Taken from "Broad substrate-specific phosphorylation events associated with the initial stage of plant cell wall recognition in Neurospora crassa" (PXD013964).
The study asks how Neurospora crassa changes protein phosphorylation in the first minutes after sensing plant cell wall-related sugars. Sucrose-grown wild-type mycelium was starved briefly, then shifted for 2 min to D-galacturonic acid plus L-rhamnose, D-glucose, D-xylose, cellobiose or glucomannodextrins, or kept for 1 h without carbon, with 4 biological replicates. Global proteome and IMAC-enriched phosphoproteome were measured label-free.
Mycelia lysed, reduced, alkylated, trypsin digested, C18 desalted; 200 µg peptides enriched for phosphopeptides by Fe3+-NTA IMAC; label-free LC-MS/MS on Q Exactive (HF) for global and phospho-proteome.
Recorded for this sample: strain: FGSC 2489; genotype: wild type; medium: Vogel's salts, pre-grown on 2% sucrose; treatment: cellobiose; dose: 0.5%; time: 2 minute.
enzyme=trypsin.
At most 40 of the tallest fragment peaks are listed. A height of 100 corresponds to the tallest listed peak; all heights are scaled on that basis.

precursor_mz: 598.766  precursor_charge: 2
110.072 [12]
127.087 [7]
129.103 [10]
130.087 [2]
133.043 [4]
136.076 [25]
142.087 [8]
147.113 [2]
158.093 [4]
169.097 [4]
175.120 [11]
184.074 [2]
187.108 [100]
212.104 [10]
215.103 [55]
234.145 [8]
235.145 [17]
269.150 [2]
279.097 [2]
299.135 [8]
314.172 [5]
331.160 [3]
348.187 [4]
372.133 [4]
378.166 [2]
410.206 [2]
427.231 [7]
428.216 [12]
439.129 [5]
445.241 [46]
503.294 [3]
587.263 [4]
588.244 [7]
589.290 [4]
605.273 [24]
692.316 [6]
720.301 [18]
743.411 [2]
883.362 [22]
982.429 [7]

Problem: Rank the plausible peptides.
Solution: DVVYDC(cam)PNSK
Confidence: 0.99

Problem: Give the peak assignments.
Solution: 129.103: y1-H2O, 130.087: y1-NH3, 133.043: Imm-C(cam), 136.076: Imm-Y, 147.113: y1, 187.108: a2, 212.104: int(PN), 215.103: b2, 234.145: y2, 279.097: int(YD), 299.135: int(PNS), 314.172: b3, 331.160: y3-NH3, 348.187: y3, 372.133: int(C(cam)PN), 378.166: int(VYD), 427.231: y4-H2O, 428.216: y4-NH3, 439.129: int(YDC(cam)), 445.241: y4, 587.263: y5-H2O, 588.244: y5-NH3, 605.273: y5, 720.301: y6, 883.362: y7, 982.429: y8

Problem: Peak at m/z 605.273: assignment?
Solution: You are looking at y5 at m/z 605.273, which corresponds to the last 5 residues (CPNSK), charge 1+.

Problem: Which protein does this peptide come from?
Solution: Cytochrome P450 51 (NCU02624, Q7SDI6), residues 133 to 142.